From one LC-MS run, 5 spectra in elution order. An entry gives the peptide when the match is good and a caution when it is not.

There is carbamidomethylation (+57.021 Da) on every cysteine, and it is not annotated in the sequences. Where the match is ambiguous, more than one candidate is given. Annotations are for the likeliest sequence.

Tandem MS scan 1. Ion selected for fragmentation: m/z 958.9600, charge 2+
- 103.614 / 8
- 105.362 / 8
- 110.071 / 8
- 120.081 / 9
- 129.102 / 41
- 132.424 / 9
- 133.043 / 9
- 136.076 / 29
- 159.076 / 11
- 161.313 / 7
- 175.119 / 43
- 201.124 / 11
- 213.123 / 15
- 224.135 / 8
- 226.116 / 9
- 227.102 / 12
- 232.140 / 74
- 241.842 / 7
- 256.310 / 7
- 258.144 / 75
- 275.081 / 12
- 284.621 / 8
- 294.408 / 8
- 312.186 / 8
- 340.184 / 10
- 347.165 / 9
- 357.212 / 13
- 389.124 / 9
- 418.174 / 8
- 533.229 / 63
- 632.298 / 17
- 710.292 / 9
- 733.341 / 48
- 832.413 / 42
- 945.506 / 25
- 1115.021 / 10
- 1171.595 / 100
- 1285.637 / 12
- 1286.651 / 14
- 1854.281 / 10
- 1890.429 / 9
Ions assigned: {"175.119": "y1", "232.140": "y2", "347.165": "y3", "533.229": "y5", "632.298": "y6", "733.341": "y7", "832.413": "y8", "945.506": "y9", "1171.595": "y11", "1285.637": "y12", "159.076": "b2", "258.144": "b3", "357.212": "b4", "201.124": "internal-VT", "227.102": "internal-PE", "275.081": "internal-CN", "340.184": "internal-PEI", "389.124": "internal-CNN", "133.043": "immonium C(cam)", "1286.651": "y12 13C"}
Call: TGVVCNNPEIVTVGEDGR isolated at M+1
Certainty: moderate
Competing matches: TGVVCN(+0.98)NPEIVTVGEDGR (very low)
Source protein: Nucleoporin Nup43 (NUP43, Q8NFH3)

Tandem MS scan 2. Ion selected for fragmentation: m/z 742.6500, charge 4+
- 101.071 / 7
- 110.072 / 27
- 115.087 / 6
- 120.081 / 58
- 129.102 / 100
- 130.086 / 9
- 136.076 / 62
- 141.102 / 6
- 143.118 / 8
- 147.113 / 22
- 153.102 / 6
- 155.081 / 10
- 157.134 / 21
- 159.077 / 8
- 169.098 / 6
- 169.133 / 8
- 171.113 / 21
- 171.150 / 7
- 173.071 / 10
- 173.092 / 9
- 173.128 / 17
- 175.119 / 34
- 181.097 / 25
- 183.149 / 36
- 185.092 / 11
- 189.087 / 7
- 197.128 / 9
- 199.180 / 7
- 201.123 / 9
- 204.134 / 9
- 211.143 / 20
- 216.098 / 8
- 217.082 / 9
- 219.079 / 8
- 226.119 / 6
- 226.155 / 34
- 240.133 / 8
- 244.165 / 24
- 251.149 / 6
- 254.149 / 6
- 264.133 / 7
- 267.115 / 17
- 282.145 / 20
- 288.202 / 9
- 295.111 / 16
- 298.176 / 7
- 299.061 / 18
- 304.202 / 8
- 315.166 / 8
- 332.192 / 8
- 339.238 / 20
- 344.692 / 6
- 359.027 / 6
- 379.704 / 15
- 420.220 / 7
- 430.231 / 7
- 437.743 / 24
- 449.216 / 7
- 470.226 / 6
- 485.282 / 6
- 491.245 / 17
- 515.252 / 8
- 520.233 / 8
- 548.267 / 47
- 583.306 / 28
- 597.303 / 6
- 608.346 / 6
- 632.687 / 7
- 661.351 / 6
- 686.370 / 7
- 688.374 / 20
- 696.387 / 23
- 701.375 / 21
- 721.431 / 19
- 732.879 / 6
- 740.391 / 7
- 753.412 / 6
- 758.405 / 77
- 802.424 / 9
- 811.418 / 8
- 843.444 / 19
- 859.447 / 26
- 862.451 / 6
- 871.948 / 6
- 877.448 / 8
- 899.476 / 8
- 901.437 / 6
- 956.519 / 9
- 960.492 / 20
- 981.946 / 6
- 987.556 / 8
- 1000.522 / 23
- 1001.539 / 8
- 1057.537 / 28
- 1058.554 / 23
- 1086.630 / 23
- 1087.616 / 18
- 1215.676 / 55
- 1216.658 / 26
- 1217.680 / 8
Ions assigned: {"204.134": "y2", "332.192": "y3", "548.267": "y5", "661.351": "y6", "758.405": "y7", "379.704": "y7^2", "859.447": "y8", "430.231": "y8^2", "960.492": "y9", "1057.537": "y10", "686.370": "y25^4", "226.155": "b2", "339.238": "b3", "688.374": "b6", "344.692": "b6^2", "437.743": "b8^2", "987.556": "b9", "1086.630": "b10", "1215.676": "b11", "608.346": "b11^2", "899.476": "b16^2", "315.166": "y3-NH3", "740.391": "y7-H2O", "485.282": "b9-H2O^2", "298.176": "internal-PIS", "449.216": "internal-PDHV", "470.226": "internal-EPKD", "583.306": "internal-PKDEI", "696.387": "internal-PKDEIL", "101.071": "immonium Q", "110.072": "immonium H"}
Call: KPLPDHVSIVEPKDEILPTTPISEQKG
Certainty: high
Source protein: Small ribosomal subunit protein uS3 (RPS3, P23396); Residues the ladder does not order: K1-P2, P4-H6, V7-S8, P12-I16, S23-E24, K26-G27

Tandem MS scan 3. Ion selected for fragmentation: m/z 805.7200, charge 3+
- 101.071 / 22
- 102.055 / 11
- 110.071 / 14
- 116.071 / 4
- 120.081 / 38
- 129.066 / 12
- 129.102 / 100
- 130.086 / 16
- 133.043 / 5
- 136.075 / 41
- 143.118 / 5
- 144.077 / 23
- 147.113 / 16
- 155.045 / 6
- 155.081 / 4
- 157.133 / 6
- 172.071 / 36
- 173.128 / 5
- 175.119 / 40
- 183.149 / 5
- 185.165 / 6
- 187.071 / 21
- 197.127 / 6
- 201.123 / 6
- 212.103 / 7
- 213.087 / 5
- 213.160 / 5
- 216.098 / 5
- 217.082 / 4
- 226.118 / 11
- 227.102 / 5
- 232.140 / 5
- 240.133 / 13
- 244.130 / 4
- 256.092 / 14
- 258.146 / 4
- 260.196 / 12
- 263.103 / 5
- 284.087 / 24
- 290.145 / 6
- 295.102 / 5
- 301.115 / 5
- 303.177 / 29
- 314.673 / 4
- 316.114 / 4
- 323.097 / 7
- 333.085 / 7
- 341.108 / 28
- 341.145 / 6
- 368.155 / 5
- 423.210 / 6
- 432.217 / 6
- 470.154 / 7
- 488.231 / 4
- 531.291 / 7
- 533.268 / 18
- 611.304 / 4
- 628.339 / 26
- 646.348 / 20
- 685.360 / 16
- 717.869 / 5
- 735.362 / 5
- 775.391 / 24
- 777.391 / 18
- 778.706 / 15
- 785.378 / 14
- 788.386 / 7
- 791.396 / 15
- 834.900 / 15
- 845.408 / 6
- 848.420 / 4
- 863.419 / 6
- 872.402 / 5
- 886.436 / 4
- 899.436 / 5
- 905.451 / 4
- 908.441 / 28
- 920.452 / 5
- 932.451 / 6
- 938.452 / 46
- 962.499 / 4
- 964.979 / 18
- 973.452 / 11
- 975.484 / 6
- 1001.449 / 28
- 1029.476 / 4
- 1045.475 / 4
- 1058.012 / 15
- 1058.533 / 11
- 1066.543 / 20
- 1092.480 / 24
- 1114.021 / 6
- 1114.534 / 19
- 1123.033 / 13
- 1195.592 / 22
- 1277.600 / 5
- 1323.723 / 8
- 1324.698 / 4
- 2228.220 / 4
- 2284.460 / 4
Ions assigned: {"175.119": "y1", "303.177": "y2", "432.217": "y3", "533.268": "y4", "646.348": "y5", "775.391": "y6", "938.452": "y7", "1066.543": "y8", "1195.592": "y9", "777.391": "y12^2", "834.900": "y13^2", "908.441": "y14^2", "964.979": "y15^2", "1058.012": "y17^2", "172.071": "b1", "301.115": "b2", "628.339": "y5-H2O", "314.673": "y5-H2O^2", "920.452": "y7-H2O", "717.869": "y11-H2O^2", "899.436": "y14-H2O^2", "1114.021": "y18-NH3^2", "284.087": "b2-NH3", "341.108": "b3-NH3", "470.154": "b4-NH3", "144.077": "a1", "187.071": "internal-EG", "217.082": "internal-DT", "240.133": "internal-EK-H2O", "258.146": "internal-EK", "263.103": "internal-FD", "316.114": "internal-EGE", "488.231": "internal-TEKE", "101.071": "immonium Q", "102.055": "immonium E", "120.081": "immonium F", "136.075": "immonium Y"}
Call: (+43.01)-QEGEIFDTEKEKYEITEQR
Certainty: very high
Source protein: Large ribosomal subunit protein eL6 (RPL6, Q02878); Residues the ladder does not order: G3-E4, T8-K10

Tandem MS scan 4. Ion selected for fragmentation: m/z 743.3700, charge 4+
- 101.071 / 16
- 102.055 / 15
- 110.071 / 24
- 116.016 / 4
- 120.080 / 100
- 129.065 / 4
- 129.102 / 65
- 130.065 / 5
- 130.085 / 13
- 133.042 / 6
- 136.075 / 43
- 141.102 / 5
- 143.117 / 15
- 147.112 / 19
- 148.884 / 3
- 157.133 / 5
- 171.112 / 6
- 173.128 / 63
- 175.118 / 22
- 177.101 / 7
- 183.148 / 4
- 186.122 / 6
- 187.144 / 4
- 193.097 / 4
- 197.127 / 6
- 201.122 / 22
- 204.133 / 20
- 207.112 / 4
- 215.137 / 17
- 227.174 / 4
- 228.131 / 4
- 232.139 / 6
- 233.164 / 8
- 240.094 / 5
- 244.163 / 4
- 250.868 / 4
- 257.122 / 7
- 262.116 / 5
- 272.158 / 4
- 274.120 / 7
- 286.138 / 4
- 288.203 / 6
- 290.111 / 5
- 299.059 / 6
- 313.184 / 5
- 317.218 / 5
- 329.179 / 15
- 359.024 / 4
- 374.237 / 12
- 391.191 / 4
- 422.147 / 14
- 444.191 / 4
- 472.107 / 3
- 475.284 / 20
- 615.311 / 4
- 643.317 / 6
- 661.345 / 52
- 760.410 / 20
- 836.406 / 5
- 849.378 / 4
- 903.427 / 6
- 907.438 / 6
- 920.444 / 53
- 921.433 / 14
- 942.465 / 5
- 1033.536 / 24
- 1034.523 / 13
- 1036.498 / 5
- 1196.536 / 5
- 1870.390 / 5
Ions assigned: {"147.112": "y1", "204.133": "y2", "317.218": "y3", "374.237": "y4", "475.284": "y5", "661.345": "y7", "760.410": "y8", "920.444": "y9", "1033.536": "y10", "129.102": "y1-H2O", "130.085": "y1-NH3", "186.122": "y2-H2O", "228.131": "internal-GIG", "272.158": "internal-TGI", "286.138": "internal-VGE", "329.179": "internal-TGIG", "422.147": "internal-CFN", "101.071": "immonium Q", "102.055": "immonium E", "120.080": "immonium F", "133.042": "immonium C(cam)"}
Call: PDQLVNKSTSQGFCFNILCVGETGIGK isolated at M+1
Certainty: high
Source protein: Septin-11 (SEPTIN11, Q9NVA2); Residues the ladder does not order: P1-I17, G21-E22

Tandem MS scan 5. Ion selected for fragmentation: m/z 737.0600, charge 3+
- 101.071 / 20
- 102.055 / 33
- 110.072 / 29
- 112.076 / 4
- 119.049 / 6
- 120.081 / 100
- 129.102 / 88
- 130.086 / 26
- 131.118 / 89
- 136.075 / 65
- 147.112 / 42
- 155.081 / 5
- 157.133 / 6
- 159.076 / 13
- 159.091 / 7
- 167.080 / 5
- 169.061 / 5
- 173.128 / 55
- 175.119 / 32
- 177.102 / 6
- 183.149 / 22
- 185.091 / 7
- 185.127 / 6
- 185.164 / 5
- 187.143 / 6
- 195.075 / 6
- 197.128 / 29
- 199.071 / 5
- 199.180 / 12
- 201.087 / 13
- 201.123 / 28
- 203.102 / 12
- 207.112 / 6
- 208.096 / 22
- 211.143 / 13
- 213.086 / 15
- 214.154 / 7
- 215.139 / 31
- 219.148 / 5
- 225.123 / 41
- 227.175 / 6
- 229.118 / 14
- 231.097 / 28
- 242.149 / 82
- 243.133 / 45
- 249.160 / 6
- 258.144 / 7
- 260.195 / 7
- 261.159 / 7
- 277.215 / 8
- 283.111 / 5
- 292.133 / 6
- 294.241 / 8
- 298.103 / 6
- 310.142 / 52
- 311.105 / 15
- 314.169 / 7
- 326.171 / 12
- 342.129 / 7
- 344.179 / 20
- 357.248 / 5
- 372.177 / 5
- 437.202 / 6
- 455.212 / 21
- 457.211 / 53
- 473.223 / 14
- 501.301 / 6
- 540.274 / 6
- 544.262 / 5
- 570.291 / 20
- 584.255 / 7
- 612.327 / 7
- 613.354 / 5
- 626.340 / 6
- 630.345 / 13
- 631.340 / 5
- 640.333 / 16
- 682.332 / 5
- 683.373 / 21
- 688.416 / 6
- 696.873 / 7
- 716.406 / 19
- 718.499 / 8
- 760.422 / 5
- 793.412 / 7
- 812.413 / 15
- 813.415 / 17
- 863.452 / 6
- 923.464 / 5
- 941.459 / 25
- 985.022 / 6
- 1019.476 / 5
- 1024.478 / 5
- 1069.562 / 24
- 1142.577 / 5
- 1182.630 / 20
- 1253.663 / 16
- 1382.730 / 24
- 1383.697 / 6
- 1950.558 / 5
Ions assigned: {"147.112": "y1", "1382.730": "y11", "242.149": "b2", "129.102": "y1-H2O", "130.086": "y1-NH3", "683.373": "y11-NH3^2", "225.123": "b2-NH3", "626.340": "b11-NH3^2", "214.154": "a2", "314.169": "internal-EAI", "372.177": "internal-EEL", "101.071": "immonium Q", "102.055": "immonium E", "120.081": "immonium F", "136.075": "immonium Y"}
Call: LQLNQETEAIKEELLYFK
Certainty: low
Competing matches: TLEELSHTLKHTQIRMDR isolated at M+1 (very low)

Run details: The sample comes from Homo sapiens. Conditions of this sample: strain: HUVEC (primary human umbilical vein endothelial cells); material: endothelial cells; treatment: interleukin 1-beta; extract: nuclear protein fraction; method: label-free DDA, Q Exactive. The method of fragmentation was HCD.